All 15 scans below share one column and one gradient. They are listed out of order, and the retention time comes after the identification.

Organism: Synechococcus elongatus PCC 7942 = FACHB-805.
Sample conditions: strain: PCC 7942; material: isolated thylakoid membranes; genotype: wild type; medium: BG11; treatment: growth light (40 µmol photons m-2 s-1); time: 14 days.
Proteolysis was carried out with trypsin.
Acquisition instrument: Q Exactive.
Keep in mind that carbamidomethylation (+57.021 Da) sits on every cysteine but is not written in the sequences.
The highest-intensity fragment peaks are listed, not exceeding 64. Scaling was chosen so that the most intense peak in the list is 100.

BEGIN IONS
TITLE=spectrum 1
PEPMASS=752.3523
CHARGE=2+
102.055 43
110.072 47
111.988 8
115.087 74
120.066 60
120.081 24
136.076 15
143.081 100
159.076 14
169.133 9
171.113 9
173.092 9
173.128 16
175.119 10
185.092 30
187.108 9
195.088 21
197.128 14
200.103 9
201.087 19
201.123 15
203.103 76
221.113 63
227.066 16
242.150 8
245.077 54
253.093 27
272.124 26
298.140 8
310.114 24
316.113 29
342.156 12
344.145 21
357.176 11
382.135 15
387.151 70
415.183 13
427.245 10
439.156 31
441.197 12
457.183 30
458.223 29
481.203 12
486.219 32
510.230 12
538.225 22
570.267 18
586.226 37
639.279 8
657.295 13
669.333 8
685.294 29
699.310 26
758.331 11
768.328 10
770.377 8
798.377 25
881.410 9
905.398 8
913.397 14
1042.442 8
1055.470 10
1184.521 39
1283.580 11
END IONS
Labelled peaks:
y1 +T	120.066
y2 +T	221.113
y7	758.331
y8 +F	905.398
b2 +AA	143.081
b3 +E	272.124
b4 +D	387.151
b5 +V	486.219
b10	1055.470
b11 +E	1184.521
b12 +V	1283.580
y1-H2O	102.055
y2-H2O	203.103
a2	115.087
a5	458.223
internal-AE-CO	173.092
internal-VT-CO	173.128
internal-GH	195.088
internal-AE	201.087
internal-VT	201.123
internal-ED-H2O	227.066
internal-ED	245.077
internal-HD	253.093
internal-GHD	310.114
internal-AED	316.113
internal-FGH	342.156
internal-EDV	344.145
internal-HDE	382.135
internal-AEDV	415.183
internal-GHDE	439.156
internal-FGHD	457.183
internal-HDEV	481.203
Imm-H	110.072
Imm-F	120.081
Best candidate: AAEDVIFGHDEVTT
Conf.: 99%
RT (min): 50.3

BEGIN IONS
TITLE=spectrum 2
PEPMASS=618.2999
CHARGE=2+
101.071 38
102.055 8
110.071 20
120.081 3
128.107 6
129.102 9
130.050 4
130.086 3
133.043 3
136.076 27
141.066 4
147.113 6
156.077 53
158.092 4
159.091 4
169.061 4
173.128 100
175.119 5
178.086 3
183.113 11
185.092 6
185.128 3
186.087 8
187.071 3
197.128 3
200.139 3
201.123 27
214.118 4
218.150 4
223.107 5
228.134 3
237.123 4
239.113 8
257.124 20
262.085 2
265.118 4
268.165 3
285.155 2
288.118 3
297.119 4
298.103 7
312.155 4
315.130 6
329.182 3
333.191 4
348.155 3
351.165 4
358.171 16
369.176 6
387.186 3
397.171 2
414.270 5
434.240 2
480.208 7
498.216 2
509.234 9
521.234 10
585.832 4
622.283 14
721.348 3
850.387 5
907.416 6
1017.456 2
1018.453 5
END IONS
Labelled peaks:
y1 +H	156.077
y2 +T	257.124
y3 +T	358.171
y4 +Y	521.234
y5 +T	622.283
y6 +V	721.348
y7 +E	850.387
y8 +G	907.416
b2 +TV	201.123
b3 +Q	329.182
y2-H2O	239.113
y9-H2O	1017.456
y9-NH3	1018.453
y9-H2O++	509.234
b2-H2O	183.113
b3-NH3	312.155
b4-NH3	369.176
b5-NH3	498.216
a2	173.128
internal-QG-CO	158.092
internal-GE-H2O	169.061
internal-QG	186.087
internal-GE	187.071
internal-VQ-CO	200.139
internal-VQ	228.134
internal-TY-CO	237.123
internal-TY	265.118
internal-VQG	285.155
internal-QGE-H2O	297.119
internal-QGE	315.130
internal-GEVT	387.186
Imm-Q	101.071
Imm-E	102.055
Imm-H	110.071
Imm-Y	136.076
Best candidate: TVQGEVTYTTH
Conf.: 99%
RT (min): 28.8

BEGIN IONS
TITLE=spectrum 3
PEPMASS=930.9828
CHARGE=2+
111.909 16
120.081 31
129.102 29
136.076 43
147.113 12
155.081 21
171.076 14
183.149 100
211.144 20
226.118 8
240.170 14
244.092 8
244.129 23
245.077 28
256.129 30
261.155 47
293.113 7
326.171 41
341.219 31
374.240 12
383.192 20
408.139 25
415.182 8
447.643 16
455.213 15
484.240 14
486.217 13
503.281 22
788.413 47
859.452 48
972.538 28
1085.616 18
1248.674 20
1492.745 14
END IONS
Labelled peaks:
y1 +K	147.113
y2 +N	261.155
y3 +I	374.240
y4 +E	503.281
y7 +GLD	788.413
y8 +A	859.452
y9 +L	972.538
y10 +L	1085.616
y11 +Y	1248.674
y13 +DE	1492.745
b3 +TGP	256.129
b5 +ID	484.240
y1-H2O	129.102
y2-NH3	244.129
internal-GP	155.081
internal-PI-CO	183.149
internal-PI	211.144
internal-DE	245.077
internal-EY	293.113
internal-PID	326.171
internal-GPID	383.192
internal-DEY	408.139
internal-GLDE	415.182
internal-PIDE	455.213
Imm-Y	136.076
Best candidate: TGPIDEYLLAGLDEINK
Conf.: 99%
RT (min): 74.5

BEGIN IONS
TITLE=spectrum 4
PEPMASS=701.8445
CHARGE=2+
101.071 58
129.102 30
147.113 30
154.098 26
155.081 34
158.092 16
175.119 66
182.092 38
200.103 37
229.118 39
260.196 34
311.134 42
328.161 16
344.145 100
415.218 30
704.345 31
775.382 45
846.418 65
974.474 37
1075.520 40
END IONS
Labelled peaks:
y1 +R	175.119
y5	704.345
y6 +A	775.382
y7 +A	846.418
y8 +Q	974.474
y9 +T	1075.520
b2 +QA	200.103
b3 +Q	328.161
y1-NH3	158.092
b2-H2O	182.092
b3-NH3	311.134
a1	101.071
Best candidate: QAQTQAASWQQR
Conf.: 99%
RT (min): 25.9

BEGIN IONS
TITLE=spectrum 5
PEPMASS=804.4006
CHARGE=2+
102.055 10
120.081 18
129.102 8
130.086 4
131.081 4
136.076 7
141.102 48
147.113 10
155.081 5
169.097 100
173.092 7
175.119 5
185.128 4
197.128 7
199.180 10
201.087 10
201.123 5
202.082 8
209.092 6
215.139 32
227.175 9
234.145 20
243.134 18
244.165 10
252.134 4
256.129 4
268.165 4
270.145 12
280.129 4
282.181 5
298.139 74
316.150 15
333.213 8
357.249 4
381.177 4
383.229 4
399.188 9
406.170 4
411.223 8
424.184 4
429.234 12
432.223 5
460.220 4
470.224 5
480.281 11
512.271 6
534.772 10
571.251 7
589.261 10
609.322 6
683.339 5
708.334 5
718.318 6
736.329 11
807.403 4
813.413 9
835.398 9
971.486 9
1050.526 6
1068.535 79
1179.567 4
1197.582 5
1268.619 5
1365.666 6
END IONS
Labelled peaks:
y1 +K	147.113
y2 +S	234.145
y3 +V	333.213
y4 +F	480.281
y5 +E	609.322
y7 +GF	813.413
y9 +GT	971.486
y10 +P	1068.535
y10++	534.772
y11 +E	1197.582
y12 +A	1268.619
y13 +P	1365.666
y13++	683.339
b2 +LE	243.134
b4 +PA	411.223
y1-H2O	129.102
y1-NH3	130.086
y10-H2O	1050.526
y11-H2O	1179.567
a2	215.139
a4	383.229
internal-PGT	256.129
internal-EPA-H2O	280.129
internal-EPA	298.139
internal-FEF	424.184
internal-PGTGF	460.220
internal-PGTGFE	589.261
Imm-E	102.055
Imm-F	120.081
Best candidate: LEPAEPGTGFEFVSK
Conf.: 99%
RT (min): 52.2

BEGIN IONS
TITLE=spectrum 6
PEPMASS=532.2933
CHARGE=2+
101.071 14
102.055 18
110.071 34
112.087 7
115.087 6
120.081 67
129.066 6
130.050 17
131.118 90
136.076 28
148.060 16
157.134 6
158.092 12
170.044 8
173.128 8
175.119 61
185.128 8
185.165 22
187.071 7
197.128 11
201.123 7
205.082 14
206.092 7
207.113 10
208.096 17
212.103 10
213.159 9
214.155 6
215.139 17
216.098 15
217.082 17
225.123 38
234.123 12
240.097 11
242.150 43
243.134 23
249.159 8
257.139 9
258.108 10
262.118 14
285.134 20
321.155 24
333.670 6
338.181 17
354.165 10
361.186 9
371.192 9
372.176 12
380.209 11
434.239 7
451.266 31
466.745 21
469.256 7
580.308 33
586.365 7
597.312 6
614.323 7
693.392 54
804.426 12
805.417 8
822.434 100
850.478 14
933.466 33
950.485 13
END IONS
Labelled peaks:
y1 +R	175.119
y2 +Y	338.181
y3 +L	451.266
y4 +E	580.308
y5 +L	693.392
y6 +E	822.434
y7 +Q	950.485
b2 +LQ	242.150
b3 +E	371.192
y1-NH3	158.092
y2-NH3	321.155
y3-NH3	434.239
y6-H2O	804.426
y7-NH3	933.466
y7-H2O++	466.745
b2-NH3	225.123
b3-NH3	354.165
a2	214.155
internal-EL-CO	215.139
internal-QE-H2O	240.097
internal-EL	243.134
internal-QE	258.108
internal-ELE	372.176
Imm-Q	101.071
Imm-E	102.055
Imm-R-NH3	112.087
Imm-Y	136.076
Best candidate: LQELELYR
Conf.: 99%
RT (min): 44.5

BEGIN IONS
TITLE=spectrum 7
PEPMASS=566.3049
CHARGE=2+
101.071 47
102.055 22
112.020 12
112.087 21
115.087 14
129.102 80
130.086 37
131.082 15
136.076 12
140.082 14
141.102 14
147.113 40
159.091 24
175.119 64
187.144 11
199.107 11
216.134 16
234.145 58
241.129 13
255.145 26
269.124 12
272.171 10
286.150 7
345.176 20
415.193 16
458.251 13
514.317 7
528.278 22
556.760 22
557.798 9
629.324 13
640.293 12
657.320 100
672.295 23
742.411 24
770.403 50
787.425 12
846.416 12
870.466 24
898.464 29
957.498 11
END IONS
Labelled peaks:
y1 +K	147.113
y2 +S	234.145
b2 +RE	286.150
b3 +E	415.193
b4 +L	528.278
b5 +E	657.320
b6 +L	770.403
b7 +Q	898.464
y1-H2O	129.102
y1-NH3	130.086
y2-H2O	216.134
y3-NH3	345.176
b2-NH3	269.124
b5-NH3	640.293
a5	629.324
a6	742.411
a7	870.466
Imm-Q	101.071
Imm-E	102.055
Imm-R-NH3	112.087
Best candidate: REELELQSK
Conf.: 99%
RT (min): 24.7

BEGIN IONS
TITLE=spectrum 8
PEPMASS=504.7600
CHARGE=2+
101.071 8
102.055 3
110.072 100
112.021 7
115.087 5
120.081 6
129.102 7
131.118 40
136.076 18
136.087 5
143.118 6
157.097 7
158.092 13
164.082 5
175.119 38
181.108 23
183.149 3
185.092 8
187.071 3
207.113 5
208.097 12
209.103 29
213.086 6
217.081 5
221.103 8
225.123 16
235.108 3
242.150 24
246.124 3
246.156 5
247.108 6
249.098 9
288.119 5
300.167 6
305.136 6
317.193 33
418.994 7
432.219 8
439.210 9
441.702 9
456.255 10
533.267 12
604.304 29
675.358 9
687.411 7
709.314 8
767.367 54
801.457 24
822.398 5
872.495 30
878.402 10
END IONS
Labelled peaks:
y1 +R	175.119
y2 +A	246.156
y3 +A	317.193
y4 +D	432.219
y5 +T	533.267
y6 +A	604.304
y7 +Y	767.367
b2 +IQ	242.150
y1-NH3	158.092
y3-NH3	300.167
y8-NH3	878.402
y8-H2O++	439.210
b2-NH3	225.123
internal-ATD	288.119
Imm-Q	101.071
Imm-Y	136.076
Best candidate: IQYATDAAR
Conf.: 99%
RT (min): 25.2

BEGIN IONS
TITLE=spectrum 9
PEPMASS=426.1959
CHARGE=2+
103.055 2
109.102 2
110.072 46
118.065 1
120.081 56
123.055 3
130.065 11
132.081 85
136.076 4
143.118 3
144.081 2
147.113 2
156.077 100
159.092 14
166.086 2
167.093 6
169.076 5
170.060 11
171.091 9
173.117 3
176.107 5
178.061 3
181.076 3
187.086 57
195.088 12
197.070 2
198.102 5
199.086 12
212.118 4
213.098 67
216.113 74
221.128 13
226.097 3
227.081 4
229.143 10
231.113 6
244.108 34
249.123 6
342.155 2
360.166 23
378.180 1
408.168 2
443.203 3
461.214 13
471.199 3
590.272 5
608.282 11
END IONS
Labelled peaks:
y1 +H	156.077
y2 +G	213.098
y3 +F	360.166
y4 +T	461.214
y4++	231.113
y5 +F	608.282
b2 +GW	244.108
y2-H2O	195.088
y3-H2O	342.155
y4-H2O	443.203
y5-H2O	590.272
b2-H2O	226.097
a2	216.113
internal-FT-CO	221.128
internal-FT	249.123
Imm-H	110.072
Imm-F	120.081
Imm-W	159.092
Best candidate: GWFTFGH
Conf.: 99%
RT (min): 59.1

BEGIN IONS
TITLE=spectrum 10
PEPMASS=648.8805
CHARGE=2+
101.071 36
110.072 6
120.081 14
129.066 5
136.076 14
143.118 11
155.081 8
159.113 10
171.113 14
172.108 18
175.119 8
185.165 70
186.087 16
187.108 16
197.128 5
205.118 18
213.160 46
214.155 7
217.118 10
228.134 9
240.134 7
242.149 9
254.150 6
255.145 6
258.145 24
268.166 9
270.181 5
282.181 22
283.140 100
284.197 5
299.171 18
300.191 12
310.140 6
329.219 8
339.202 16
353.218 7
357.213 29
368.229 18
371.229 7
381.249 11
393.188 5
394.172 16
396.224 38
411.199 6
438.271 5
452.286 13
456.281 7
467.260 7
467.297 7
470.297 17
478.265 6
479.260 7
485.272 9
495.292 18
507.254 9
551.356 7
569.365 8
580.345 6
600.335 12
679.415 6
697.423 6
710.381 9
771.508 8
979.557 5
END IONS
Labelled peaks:
y2 +VS	205.118
y6	600.335
b2 +IV	213.160
b3 +S	300.191
b5 +VA	470.297
b6 +V	569.365
b7 +Q	697.423
b10 +PGQ	979.557
y2-H2O	187.108
y5-H2O	485.272
y7-H2O	710.381
b3-H2O	282.181
b4-H2O	381.249
b5-H2O	452.286
b6-H2O	551.356
b7-H2O	679.415
a2	185.165
internal-SVA-H2O	240.134
internal-SVA	258.145
internal-VAV	270.181
internal-QPG	283.140
internal-AVQ	299.171
internal-VSVA	357.213
internal-AVQP	396.224
internal-QPGQ	411.199
internal-PGQIV	495.292
Imm-Q	101.071
Best candidate: IVSVAVQPGQIVS
Conf.: 98%
RT (min): 55.2

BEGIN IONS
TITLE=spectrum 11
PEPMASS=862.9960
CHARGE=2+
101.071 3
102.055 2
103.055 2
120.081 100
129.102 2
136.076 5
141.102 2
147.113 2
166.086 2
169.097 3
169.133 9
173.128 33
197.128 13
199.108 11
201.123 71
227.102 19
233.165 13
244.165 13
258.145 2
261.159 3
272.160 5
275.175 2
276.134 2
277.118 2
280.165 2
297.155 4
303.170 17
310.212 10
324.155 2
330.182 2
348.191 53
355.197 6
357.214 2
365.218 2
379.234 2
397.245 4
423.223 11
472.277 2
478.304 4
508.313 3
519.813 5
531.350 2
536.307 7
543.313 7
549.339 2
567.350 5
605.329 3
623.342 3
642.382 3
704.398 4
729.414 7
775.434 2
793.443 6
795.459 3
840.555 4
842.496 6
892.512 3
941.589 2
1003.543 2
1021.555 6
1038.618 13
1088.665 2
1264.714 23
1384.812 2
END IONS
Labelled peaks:
y1 +K	147.113
y2 +P	244.165
y4 +VE	472.277
y5 +A	543.313
y6 +V	642.382
y7 +S	729.414
y8 +I	842.496
y10 +PV	1038.618
y10++	519.813
y12 +PE	1264.714
b2 +SL	201.123
b3 +F	348.191
y1-H2O	129.102
y3-H2O	355.197
b3-H2O	330.182
a2	173.128
internal-PV-CO	169.133
internal-PV	197.128
internal-PE-CO	199.108
internal-PE	227.102
internal-LF-CO	233.165
internal-SVA	258.145
internal-LF	261.159
internal-PVI	310.212
internal-PEP	324.155
internal-SVAV	357.214
internal-PVIS	397.245
internal-PEPV	423.223
internal-PEPVI	536.307
internal-PVISVA	567.350
internal-PEPVIS	623.342
Imm-E	102.055
Imm-F	120.081
Best candidate: SLFIPEPVISVAVEPK
Conf.: 99%
RT (min): 68.5

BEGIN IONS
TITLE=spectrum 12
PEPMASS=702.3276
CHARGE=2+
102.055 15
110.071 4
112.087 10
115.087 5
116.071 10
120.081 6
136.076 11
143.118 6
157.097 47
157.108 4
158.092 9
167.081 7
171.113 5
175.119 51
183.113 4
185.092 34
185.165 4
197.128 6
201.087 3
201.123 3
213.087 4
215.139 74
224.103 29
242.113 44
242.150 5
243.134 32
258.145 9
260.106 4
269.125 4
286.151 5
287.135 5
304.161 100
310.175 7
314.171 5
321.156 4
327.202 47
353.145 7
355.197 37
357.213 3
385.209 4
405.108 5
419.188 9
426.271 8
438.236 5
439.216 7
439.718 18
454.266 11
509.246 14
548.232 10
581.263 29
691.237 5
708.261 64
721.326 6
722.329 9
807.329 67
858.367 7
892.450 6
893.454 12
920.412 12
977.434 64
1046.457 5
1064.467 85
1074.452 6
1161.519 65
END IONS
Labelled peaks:
y1 +R	175.119
y2 +E	304.161
y3 +D	419.188
y4 +E	548.232
y5 +C	708.261
y6 +V	807.329
y7 +L	920.412
y8 +G	977.434
y9 +S	1064.467
y10 +P	1161.519
y10++	581.263
b2 +LE	243.134
y1-H2O	157.108
y1-NH3	158.092
y2-H2O	286.151
y2-NH3	287.135
y5-NH3	691.237
y9-H2O	1046.457
a2	215.139
internal-GL-CO	143.118
internal-PS-CO	157.097
internal-PS-H2O	167.081
internal-GL	171.113
internal-PS	185.092
internal-PSG-H2O	224.103
internal-PSG	242.113
internal-SGL	258.145
internal-VC	260.106
internal-PSGL	355.197
internal-SGLV	357.213
internal-CED	405.108
internal-PSGLV	454.266
Imm-E	102.055
Imm-R-NH3	112.087
Best candidate: LEPSGLVCEDER
Conf.: 99%
RT (min): 38.4

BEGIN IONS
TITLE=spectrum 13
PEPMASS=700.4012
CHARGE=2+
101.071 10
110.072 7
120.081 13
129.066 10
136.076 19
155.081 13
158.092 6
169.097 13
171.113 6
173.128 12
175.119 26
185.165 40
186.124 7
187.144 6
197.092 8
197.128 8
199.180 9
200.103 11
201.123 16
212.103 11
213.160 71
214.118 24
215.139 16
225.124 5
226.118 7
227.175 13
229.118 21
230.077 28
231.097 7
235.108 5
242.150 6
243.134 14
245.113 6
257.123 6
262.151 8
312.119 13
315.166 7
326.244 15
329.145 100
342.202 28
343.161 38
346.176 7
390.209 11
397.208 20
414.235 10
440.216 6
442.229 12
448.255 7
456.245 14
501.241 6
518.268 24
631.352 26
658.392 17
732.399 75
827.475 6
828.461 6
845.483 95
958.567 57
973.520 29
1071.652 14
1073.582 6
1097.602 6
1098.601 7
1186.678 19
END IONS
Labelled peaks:
y1 +R	175.119
y2 +S	262.151
y3 +Q	390.209
y4 +Q	518.268
y5 +L	631.352
y6 +T	732.399
y7 +L	845.483
y8 +L	958.567
y9 +L	1071.652
y10 +D	1186.678
b2 +VN	214.118
b3 +D	329.145
b4 +L	442.229
y1-NH3	158.092
y4-NH3	501.241
y7-H2O	827.475
y7-NH3	828.461
b2-NH3	197.092
b3-NH3	312.119
a2	186.124
a4	414.235
internal-LT-CO	187.144
internal-LT-H2O	197.128
internal-LL-CO	199.180
internal-DL-CO	201.123
internal-LT	215.139
internal-LL	227.175
internal-DL	229.118
internal-ND	230.077
internal-LQ	242.150
internal-QQ	257.123
internal-DLL	342.202
internal-NDL	343.161
internal-NDLL	456.245
Imm-Q	101.071
Best candidate: VNDLLLTLQQSR
Conf.: 99%
RT (min): 55.7

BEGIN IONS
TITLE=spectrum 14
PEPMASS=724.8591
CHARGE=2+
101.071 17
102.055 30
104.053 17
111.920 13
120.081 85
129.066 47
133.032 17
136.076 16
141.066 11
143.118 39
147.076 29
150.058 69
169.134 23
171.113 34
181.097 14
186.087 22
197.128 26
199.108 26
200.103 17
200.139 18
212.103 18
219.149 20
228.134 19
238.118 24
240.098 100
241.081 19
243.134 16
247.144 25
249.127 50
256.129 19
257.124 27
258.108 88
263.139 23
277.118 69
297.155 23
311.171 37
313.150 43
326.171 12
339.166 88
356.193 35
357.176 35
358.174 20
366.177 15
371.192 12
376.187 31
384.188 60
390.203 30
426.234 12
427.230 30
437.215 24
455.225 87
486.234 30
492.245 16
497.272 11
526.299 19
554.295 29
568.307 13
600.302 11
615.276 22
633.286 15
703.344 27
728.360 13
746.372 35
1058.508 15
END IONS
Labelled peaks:
y1 +M	150.058
y2 +V	249.127
y8	703.344
b2 +EQ	258.108
b3 +V	357.176
b5 +FE	633.286
b6 +L	746.372
b10	1058.508
b2-H2O	240.098
b2-NH3	241.081
b3-H2O	339.166
b4-H2O	486.234
b5-H2O	615.276
b6-H2O	728.360
a1	102.055
internal-GGA	186.087
internal-GAA	200.103
internal-PTG-H2O	238.118
internal-PTG	256.129
internal-GGAA	257.124
internal-PTGG	313.150
internal-VFE-H2O	358.174
internal-VFE	376.187
internal-PTGGA	384.188
internal-FEL	390.203
internal-PTGGAA	455.225
Imm-Q	101.071
Imm-M	104.053
Imm-F	120.081
Best candidate: EQVFELPTGGAAVM
Conf.: 99%
RT (min): 70.9

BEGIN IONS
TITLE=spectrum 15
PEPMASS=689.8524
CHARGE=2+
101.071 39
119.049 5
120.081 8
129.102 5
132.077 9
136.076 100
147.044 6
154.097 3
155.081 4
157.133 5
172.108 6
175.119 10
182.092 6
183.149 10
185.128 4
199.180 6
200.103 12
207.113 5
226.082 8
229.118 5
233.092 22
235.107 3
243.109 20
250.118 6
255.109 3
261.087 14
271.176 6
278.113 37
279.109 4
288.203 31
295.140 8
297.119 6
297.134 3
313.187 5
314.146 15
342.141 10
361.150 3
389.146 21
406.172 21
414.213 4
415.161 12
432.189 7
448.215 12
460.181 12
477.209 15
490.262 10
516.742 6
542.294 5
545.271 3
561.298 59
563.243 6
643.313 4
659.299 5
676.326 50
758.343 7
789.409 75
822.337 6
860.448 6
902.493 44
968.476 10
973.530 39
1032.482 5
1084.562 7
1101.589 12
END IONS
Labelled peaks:
y2 +RL	288.203
y4 +SD	490.262
y5 +A	561.298
y6 +D	676.326
y7 +L	789.409
y8 +I	902.493
y9 +A	973.530
y10 +Q	1101.589
b2 +YN	278.113
b3 +Q	406.172
b4 +A	477.209
y2-NH3	271.176
y6-NH3	659.299
y10-NH3	1084.562
y10-H2O++	542.294
b2-NH3	261.087
b3-NH3	389.146
b4-NH3	460.181
a2	250.118
internal-AI-CO	157.133
internal-QA-CO	172.108
internal-AI	185.128
internal-QA	200.103
internal-LD	229.118
internal-NQ	243.109
internal-QAI	313.187
internal-NQA	314.146
Imm-Q	101.071
Imm-Y	136.076
Best candidate: YNQAILDASDRL
Conf.: 99%
RT (min): 48.3